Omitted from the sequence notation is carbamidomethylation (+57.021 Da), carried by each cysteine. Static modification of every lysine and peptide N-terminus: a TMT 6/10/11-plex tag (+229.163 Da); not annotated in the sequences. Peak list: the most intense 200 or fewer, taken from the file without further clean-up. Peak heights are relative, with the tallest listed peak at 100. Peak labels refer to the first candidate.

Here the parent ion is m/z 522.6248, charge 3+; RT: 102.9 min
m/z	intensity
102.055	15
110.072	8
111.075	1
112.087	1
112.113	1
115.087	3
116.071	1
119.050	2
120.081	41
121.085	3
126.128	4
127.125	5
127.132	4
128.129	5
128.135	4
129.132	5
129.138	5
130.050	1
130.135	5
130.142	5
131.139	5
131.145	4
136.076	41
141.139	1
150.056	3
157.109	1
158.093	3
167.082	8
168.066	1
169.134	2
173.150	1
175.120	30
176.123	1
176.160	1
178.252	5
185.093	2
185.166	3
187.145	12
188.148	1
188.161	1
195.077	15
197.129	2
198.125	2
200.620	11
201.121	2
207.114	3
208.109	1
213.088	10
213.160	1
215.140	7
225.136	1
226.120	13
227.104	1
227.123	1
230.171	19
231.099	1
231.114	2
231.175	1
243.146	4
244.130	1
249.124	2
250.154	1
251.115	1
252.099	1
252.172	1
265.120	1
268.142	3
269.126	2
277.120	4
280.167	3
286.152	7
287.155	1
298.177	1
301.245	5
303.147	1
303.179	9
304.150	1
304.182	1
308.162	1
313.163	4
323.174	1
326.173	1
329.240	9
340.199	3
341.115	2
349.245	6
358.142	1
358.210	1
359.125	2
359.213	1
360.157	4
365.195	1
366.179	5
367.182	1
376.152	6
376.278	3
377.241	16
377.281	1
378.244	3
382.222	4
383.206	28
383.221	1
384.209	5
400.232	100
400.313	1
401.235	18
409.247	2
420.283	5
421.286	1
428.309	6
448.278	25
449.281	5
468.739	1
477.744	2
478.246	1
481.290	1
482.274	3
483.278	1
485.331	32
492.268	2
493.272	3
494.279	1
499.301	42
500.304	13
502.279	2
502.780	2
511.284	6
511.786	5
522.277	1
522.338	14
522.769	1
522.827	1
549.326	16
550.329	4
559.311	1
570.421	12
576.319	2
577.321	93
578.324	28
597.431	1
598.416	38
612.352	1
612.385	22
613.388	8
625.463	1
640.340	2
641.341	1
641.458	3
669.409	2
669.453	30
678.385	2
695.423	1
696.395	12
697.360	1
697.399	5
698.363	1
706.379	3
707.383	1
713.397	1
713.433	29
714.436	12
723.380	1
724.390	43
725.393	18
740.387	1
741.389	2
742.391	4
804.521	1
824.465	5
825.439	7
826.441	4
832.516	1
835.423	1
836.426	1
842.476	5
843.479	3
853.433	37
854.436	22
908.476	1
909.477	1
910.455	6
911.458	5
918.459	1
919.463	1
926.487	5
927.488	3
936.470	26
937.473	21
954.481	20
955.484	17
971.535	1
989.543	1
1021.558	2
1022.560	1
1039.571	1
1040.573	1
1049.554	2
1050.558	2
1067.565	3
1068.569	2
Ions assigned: y1 +R at 175.120, y2 +Q at 303.179, y3 +P at 400.232, y3^2 at 200.620, y4 +V at 499.301, y4^2 at 250.154, y5 +L at 612.385, y6 +T at 713.433, y7 +E at 842.476, y8 +F at 989.543, b1 +F at 377.241, b2 +A at 448.278, b3 +E at 577.321, b4 +F at 724.390, b5 +E at 853.433, b6 +T at 954.481, b7 +L at 1067.565, y1-H2O at 157.109, y1-NH3 at 158.093, y2-NH3 at 286.152, y3-H2O at 382.222, y3-NH3 at 383.206, y4-H2O at 481.290, y4-NH3 at 482.274, y6-H2O at 695.423, y7-H2O at 824.465, y8-H2O at 971.535, b3-H2O at 559.311, b4-H2O at 706.379, b5-H2O at 835.423, b6-H2O at 936.470, b7-H2O at 1049.554, a1 at 349.245, a2 at 420.283, a3 at 549.326, a4 at 696.395, a5 at 825.439, a6 at 926.487, a7 at 1039.571, internal VP-CO at 169.134, internal LV-CO at 185.166, internal TL-CO at 187.145, internal VP at 197.129, internal PQ-CO at 198.125, internal ET-H2O at 213.088, internal LV at 213.160, internal TL at 215.140, internal PQ at 226.120, internal ET at 231.099, internal EF-CO at 249.124, internal EF at 277.120, imm E at 102.055, imm R-NH3 at 112.087, imm F at 120.081, cleaved tag at 230.171, tag reporter at 126.128, tag reporter at 127.125, tag reporter at 127.132, tag reporter at 128.129, tag reporter at 128.135, tag reporter at 129.132, tag reporter at 129.138, tag reporter at 130.135, tag reporter at 130.142, tag reporter at 131.139, tag reporter at 131.145, imm F iso1 at 121.085, y1 iso1 at 176.123, internal TL-CO iso1 at 188.148, y3^2 iso1 at 201.121, internal PQ iso1 at 227.123, cleaved tag iso1 at 231.175, y2-NH3 iso1 at 287.155, y2 iso1 at 304.182, b1 iso1 at 378.244, y3-H2O iso1 at 383.221, y3-NH3 iso1 at 384.209, y3 iso1 at 401.235, a2 iso1 at 421.286, b2 iso1 at 449.281, y4-NH3 iso1 at 483.278, y4 iso1 at 500.304, a3 iso1 at 550.329, b3 iso1 at 578.324, y5 iso1 at 613.388, a4 iso1 at 697.399, b4-H2O iso1 at 707.383, y6 iso1 at 714.436, b4 iso1 at 725.393, a5 iso1 at 826.441, b5-H2O iso1 at 836.426, y7 iso1 at 843.479, b5 iso1 at 854.436, a6 iso1 at 927.488, b6-H2O iso1 at 937.473, b6 iso1 at 955.484, a7 iso1 at 1040.573, b7-H2O iso1 at 1050.558, b7 iso1 at 1068.569
Proposed sequence: FAEFETLVPQR - 99%
Modified residues: only the fixed ones
Chemical formula: C70[13C]4H113N16[15N]O20
Calculated mass: 1564.8452 Da
Intensity explained: 72%
Bond coverage: 10 of 10
Protein match: UvrABC system protein B (uvrB, B8FYX8)
Position in protein: 377-387
Measured neutral mass: 1564.853 Da
Residues whose order the peaks leave open: none

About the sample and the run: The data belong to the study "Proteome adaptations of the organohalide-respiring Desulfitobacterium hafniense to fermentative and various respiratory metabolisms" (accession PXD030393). The origin of the sample is Desulfitobacterium hafniense DCB-2. enzyme=trypsin. Spectra from Orbitrap Fusion Lumos, fragmentation method HCD.